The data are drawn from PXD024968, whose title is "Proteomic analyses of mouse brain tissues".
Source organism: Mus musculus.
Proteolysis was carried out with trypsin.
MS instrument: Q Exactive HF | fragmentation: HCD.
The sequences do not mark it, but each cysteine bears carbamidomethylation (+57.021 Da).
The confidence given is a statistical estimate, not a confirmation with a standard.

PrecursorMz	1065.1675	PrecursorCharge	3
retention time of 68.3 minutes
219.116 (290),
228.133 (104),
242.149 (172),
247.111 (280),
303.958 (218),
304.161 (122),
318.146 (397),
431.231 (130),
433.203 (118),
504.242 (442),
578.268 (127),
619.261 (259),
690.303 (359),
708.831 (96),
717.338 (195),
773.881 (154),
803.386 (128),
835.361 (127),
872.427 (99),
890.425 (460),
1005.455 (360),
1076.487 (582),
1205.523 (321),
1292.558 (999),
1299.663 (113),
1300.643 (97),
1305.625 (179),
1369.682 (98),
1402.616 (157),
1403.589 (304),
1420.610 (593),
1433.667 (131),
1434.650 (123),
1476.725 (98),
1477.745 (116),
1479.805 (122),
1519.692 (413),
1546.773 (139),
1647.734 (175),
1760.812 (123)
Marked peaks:
mz,ion
304.161,y_2
433.203,y_3
504.242,y_4
619.261,y_5
690.303,y_6
803.386,y_7
890.425,y_8
1005.455,y_9
1076.487,y_10
1205.523,y_11
1292.558,y_12
1420.610,y_13
1519.692,y_14
1647.734,y_15
1760.812,y_16
247.111,b_2
318.146,b_3
431.231,b_4
578.268,b_5
835.361,b_7
1305.625,b_11
1433.667,b_12
717.338,b_12(2+)
1546.773,b_13
773.881,b_13(2+)
872.427,y_8-18
1402.616,y_13-18
1403.589,y_13-17
1369.682,b_12-64
708.831,b_12-17(2+)
219.116,a_2
228.133,QV internal
242.149,LQ internal
ID: M[Oxidation]VALM[Oxidation]QEKNDLQLQVQSEADSLADAEER 99%
Mods: oxidation on M1 and oxidation on M5
Mass error: -3.4 ppm
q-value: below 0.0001
Taxon: Mus musculus
Measured neutral mass: 3192.481 Da
Order not fixed by the main ion series: M1-V2, Q6-E7, K8-L11, E27-R28